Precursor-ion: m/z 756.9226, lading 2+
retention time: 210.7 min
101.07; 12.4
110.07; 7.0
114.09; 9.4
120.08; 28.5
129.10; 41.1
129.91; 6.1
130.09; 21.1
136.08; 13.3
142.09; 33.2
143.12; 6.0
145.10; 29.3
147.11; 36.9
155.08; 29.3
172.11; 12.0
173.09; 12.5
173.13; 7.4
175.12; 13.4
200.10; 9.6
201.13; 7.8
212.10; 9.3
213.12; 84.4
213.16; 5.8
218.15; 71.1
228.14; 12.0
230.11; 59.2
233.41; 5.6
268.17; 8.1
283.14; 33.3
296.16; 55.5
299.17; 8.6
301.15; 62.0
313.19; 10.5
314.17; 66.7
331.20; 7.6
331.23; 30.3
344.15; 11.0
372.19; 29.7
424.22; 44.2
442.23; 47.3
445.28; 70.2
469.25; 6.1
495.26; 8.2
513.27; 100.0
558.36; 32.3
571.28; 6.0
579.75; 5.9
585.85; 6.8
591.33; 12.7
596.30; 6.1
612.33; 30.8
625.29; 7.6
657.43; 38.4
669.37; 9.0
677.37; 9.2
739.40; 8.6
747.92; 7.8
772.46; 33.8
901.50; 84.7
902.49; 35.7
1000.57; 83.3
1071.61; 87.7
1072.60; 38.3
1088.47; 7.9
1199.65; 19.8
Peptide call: (ac)-VATQAVEDVLNIAK, 0.99
Formula: C66H113N17O23
Precursor mass error: +7.3 ppm
Share of listed intensity explained: 84%
Residues whose order the peaks leave open: none
Fragment matches: 147.11 y_1 +K | 218.15 y_2 +A | 331.23 y_3 +I | 445.28 y_4 +N | 558.36 y_5 +L | 657.43 y_6 +V | 772.46 y_7 +D | 901.50 y_8 +E | 1000.57 y_9 +V | 1071.61 y_10 +A | 142.09 b_1 +(ac)-V | 213.12 b_2 +A | 314.17 b_3 +T | 442.23 b_4 +Q | 513.27 b_5 +A | 612.33 b_6 +V | 129.10 y_1-H2O | 130.09 y_1-NH3 | 201.13 y_2-NH3 | 591.33 y_11-H2O++ | 677.37 y_13-H2O++ | 296.16 b_3-H2O | 424.22 b_4-H2O | 495.26 b_5-H2O | 114.09 a_1 | 145.10 int(AT-CO) | 155.08 int(AT-H2O) | 172.11 int(QA-CO) | 173.09 int(AT) | 200.10 int(QA) | 212.10 int(TQ-H2O) | 213.16 int(VL) | 228.14 int(LN) | 230.11 int(TQ) | 283.14 int(ATQ-H2O) | 299.17 int(QAV) | 301.15 int(ATQ) | 344.15 int(VED) | 372.19 int(ATQA) | 101.07 immonium Q

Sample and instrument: Species: Homo sapiens. Sample conditions: method: Q Exactive, LC-MS/MS. Enzyme used for proteolysis: trypsin. Fragmented by HCD.